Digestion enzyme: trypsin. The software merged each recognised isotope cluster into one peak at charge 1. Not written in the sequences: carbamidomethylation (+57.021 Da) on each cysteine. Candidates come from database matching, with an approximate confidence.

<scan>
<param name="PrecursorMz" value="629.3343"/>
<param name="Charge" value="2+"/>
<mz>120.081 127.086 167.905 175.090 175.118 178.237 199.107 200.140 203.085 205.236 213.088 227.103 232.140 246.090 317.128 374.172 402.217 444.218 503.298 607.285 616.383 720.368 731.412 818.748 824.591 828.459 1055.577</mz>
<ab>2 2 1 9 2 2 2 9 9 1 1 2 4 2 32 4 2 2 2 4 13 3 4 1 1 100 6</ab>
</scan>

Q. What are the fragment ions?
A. 175.118 [y1 +R], 232.140 [y2 +G], 503.298 [y5 +TIG], 616.383 [y6 +L], 731.412 [y7 +D], 828.459 [y8 +P], 1055.577 [y10 +NI], 203.085 [b2 +AM], 317.128 [b3 +N], 175.090 [a2], 213.088 [int. PD], 246.090 [int. MN]

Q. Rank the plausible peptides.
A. AMNIPDLTIGGR, 99%

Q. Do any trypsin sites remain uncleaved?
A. It has none.

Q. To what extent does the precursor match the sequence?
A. Against the calculated m/z of 629.3346, the error is -0.5 ppm.

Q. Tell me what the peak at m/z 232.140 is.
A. Ion y2 is the peak at m/z 232.140: the last 2 residues (GR), charge 1+.

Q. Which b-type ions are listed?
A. b2 and b3.